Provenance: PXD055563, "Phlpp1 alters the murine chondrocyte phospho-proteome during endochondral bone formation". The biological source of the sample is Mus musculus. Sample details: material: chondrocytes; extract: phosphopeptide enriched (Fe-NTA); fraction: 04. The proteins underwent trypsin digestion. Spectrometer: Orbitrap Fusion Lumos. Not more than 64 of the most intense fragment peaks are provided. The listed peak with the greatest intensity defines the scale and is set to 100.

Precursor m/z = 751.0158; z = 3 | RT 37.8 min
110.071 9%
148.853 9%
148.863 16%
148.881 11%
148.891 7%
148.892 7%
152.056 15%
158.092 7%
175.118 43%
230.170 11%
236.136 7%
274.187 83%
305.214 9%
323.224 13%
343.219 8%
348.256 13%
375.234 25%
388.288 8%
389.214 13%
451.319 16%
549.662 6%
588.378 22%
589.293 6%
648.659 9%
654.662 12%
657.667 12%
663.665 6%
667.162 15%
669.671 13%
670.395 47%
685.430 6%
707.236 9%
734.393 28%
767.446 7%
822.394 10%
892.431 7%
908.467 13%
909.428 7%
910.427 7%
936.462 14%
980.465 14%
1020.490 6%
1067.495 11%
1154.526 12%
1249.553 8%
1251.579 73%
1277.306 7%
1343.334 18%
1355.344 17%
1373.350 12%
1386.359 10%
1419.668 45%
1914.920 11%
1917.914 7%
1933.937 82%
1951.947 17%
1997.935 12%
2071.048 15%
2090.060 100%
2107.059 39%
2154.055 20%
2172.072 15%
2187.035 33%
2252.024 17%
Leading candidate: [TMTpro]-M[Oxidation]RGS[Phospho]PAPSSASSSASDLSR
Reliability: 0.99
Intensity explained: 26% | Backbone bonds with an ion: 9 of 18 | Source protein: COP9 signalosome complex subunit 1 (Gps1, G3UXW9) | Position in protein: 1-19 | Taxon: Mus musculus | Precursor neutral mass: 2250.026 Da
Fragment matches: y1 175.118, y3 375.234, y8 822.394, y9 909.428, y10 980.465, y11 1067.495, y12 1154.526, y13 1251.579, y15 1419.668, y1-NH3 158.092, b4-H3PO4 734.393, b6-CH4SO 936.462, tag ion 305.214, y9 iso1 910.427